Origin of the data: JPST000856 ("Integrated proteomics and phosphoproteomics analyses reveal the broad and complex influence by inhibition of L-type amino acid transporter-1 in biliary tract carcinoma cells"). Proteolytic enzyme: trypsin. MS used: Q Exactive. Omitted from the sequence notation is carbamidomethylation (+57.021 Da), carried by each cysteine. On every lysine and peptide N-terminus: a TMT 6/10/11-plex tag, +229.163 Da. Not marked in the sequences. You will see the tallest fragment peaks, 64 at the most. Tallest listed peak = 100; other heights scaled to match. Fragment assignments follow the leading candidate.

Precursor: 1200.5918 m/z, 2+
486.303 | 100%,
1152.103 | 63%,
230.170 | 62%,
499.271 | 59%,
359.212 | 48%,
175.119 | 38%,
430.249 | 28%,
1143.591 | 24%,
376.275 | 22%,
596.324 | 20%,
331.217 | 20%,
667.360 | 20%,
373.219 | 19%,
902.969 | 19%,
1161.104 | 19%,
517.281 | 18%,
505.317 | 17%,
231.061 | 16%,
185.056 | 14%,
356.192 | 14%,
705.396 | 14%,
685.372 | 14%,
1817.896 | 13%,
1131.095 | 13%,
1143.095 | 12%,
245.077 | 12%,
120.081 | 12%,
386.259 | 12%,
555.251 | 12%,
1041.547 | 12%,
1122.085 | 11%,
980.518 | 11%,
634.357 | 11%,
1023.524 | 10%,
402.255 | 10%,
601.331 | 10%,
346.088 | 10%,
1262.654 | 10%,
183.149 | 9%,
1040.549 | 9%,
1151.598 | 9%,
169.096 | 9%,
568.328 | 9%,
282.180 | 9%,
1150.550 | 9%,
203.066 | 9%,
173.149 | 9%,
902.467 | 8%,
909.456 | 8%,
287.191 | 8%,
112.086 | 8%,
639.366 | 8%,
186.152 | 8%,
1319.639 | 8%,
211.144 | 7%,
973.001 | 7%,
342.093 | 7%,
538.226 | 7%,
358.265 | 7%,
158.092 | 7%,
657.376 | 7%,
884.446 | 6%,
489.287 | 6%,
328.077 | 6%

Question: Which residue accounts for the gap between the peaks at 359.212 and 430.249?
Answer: Peak-to-peak difference 71.037; matches alanine (A), residue mass 71.037.

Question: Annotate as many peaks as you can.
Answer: 112.086 (immonium R-NH3), 158.092 (y1-NH3), 169.096 (PA internal), 175.119 (y1), 183.149 (PL-CO internal), 211.144 (PL internal), 230.170 (cleaved tag), 245.077 (ED internal), 282.180 (APL internal), 331.217 (a1), 356.192 (y3-NH3), 359.212 (b1), 373.219 (y3), 402.255 (a2), 430.249 (b2), 486.303 (y4), 499.271 (b3-H3PO4), 555.251 (PGRED internal), 596.324 (b4-H3PO4), 601.331 (y5), 667.360 (b5-H3PO4), 902.467 (y17 2+), 1023.524 (y9-NH3), 1040.549 (y9), 1041.547 (y9 M+1), 1151.598 (prec-H3PO4 2+), 1262.654 (b11-H3PO4)

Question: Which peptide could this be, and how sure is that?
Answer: EAS[Phospho]PAPLAQGEPGREDLPTR (prob. 0.99)

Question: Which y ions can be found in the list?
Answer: y1, y3, y4, y5, y9 and y17.

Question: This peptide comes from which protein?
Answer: PHD and RING finger domain-containing protein 1 (PHRF1, Q9P1Y6), residues 1200 to 1219.